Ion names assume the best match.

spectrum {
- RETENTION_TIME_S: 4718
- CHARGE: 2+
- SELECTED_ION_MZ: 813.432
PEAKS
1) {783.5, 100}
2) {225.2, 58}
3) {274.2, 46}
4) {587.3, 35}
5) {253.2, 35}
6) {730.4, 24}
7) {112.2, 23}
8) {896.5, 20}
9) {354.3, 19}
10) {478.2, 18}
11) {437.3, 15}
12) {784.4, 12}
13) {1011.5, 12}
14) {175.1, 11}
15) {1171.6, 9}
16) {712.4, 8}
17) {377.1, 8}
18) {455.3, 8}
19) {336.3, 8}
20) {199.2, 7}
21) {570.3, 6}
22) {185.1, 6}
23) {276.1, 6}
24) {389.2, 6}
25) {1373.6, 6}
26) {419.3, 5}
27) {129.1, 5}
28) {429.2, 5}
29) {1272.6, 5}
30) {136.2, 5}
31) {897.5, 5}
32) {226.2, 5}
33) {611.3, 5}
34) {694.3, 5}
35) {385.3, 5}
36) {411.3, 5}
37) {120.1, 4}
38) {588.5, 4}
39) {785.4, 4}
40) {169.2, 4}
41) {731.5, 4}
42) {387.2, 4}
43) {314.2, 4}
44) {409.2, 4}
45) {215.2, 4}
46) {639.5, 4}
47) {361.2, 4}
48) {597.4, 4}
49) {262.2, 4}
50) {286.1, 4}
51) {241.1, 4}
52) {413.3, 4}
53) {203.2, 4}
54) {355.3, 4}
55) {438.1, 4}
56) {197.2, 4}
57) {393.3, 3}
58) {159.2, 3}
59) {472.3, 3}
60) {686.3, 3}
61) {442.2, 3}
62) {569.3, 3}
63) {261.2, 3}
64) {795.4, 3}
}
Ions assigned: y1 at 175.1, y2 at 274.2, y3 at 389.2, y5 at 587.3, y6 at 686.3, y7 at 783.5, y8 at 896.5, y9 at 1011.5, y10 at 1171.6, y11 at 1272.6, y12 at 1373.6, b2 at 253.2, b3 at 354.3, b4 at 455.3, b6 at 730.4, y4-H2O at 472.3, y5-H2O at 569.3, y5-NH3 at 570.3, b3-H2O at 336.3, b4-H2O at 437.3, b5-H2O at 597.4, b6-H2O at 712.4, a1 at 112.2, a2 at 225.2, b3+i at 355.3, b4-H2O+i at 438.1, y5+i at 588.5, b6+i at 731.5, y7+i at 784.4, y8+i at 897.5
ID: (+26.02)-LLTTC(+57.02)DIPVPTDVR, probability 90%
PTMs: an acetaldehyde adduct on the N-terminus and carbamidomethylation on C5; Monoisotopic mass: 1624.8494 Da; Measured neutral mass: 1624.849 Da; Order taken from the database: L1-L2, P10-T11

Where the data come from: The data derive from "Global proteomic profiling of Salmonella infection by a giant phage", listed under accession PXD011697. Sample from Salmonella phage SPN3US. The sample: material: cells; medium: M9CA medium with glucose. Protein digestion was performed with trypsin. MS/MS acquired on Orbitrap Fusion Lumos. Fragment masses are of low resolution, good to about 0.5 m/z.